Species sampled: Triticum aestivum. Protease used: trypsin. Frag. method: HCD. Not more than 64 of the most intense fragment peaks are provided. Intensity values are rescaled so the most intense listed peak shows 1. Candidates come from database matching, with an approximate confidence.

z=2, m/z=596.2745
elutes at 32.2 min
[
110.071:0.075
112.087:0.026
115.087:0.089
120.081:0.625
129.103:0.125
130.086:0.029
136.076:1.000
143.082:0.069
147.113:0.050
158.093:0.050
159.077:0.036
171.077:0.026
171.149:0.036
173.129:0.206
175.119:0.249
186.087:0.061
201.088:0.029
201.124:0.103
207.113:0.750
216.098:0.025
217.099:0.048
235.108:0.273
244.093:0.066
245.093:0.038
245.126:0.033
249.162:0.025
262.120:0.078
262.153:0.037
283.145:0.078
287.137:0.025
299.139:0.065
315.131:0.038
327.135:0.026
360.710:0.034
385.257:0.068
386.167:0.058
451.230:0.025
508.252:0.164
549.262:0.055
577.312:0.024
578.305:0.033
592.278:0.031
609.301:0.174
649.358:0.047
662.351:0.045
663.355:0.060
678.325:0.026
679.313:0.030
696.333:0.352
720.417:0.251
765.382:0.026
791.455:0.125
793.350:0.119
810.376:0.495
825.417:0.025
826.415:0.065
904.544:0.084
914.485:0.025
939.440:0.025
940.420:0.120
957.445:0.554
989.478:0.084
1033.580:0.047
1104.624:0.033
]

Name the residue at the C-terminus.
The residue is arginine (R).

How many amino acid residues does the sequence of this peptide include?
It has 10 residues.

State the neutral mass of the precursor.
Computed: 1190.534 Da. Method: (m/z − 1.00728) × 2.

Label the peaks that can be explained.
y1: 175.119
y3: 451.230
y4: 508.252
y5: 609.301
y6: 696.333
y7: 810.376
y8: 957.445
b2: 235.108
y1-NH3: 158.093
y2-NH3: 287.137
y5-NH3: 592.278
y6-H2O: 678.325
y6-NH3: 679.313
y7-NH3: 793.350
y8-H2O: 939.440
y8-NH3: 940.420
b2-H2O: 217.099
a2: 207.113
TG internal: 159.077
FN internal: 262.120
immonium R-NH3: 112.087
immonium F: 120.081
immonium Y: 136.076

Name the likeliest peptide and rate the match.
{"AYFNSTGFER": "99%"}
Probable second peptide in the scan: AAQDIANAELAPTHPIR (3+, m/z 596.65): b2 143.082, y3 385.257, b4 386.167, y6 720.417, y7 791.455, y8 904.544, y9 1033.580, y10 1104.624